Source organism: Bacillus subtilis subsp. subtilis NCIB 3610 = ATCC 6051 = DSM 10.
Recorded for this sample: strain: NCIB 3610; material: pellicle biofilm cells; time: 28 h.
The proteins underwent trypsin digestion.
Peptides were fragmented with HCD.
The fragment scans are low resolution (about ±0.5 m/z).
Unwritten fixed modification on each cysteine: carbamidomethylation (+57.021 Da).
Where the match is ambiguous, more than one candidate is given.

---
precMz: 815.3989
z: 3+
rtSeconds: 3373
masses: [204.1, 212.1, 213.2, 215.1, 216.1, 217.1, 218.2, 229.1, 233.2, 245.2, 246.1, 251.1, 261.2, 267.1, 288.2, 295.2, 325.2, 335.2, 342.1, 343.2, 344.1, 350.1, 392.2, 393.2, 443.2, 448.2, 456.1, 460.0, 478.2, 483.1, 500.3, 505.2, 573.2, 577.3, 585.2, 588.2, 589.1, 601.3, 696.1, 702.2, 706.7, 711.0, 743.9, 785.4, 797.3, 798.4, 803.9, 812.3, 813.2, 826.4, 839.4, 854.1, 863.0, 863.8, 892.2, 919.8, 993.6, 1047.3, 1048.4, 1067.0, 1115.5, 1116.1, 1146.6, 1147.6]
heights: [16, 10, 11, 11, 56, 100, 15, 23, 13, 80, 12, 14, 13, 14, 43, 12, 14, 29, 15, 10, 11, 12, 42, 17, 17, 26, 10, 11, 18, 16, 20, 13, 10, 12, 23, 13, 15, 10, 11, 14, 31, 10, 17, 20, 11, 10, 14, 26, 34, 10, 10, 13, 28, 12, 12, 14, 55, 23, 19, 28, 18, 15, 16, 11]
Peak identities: {"b2": 216.1, "y12(2+)": 706.7, "y3": 335.2, "y15(2+)": 863.0, "y4": 448.2, "y14(2+)": 812.3, "y5": 585.2, "y7": 785.4, "b4-NH3": 443.2, "y10": 1146.6, "y2": 204.1, "y16(2+)": 919.8, "y10 iso1": 1147.6}
Peptide: TNPFFLTPDHQVFDAEHLMGK
Chance of being right: 99%
Modified residues: none; Chemical formula: C112H162N28O32S; Precursor mass error: +4.8 ppm; Intensity explained: 24%; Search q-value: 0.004; Source protein: Inosine-5'-monophosphate dehydrogenase (guaB, P21879); Species: Bacillus subtilis; Neutral mass: 2443.175 Da; Order not fixed by the main ion series: T1-N2, P3-F5, P8-D9, H10-Q11, V12-D14, A15-E16, G20-K21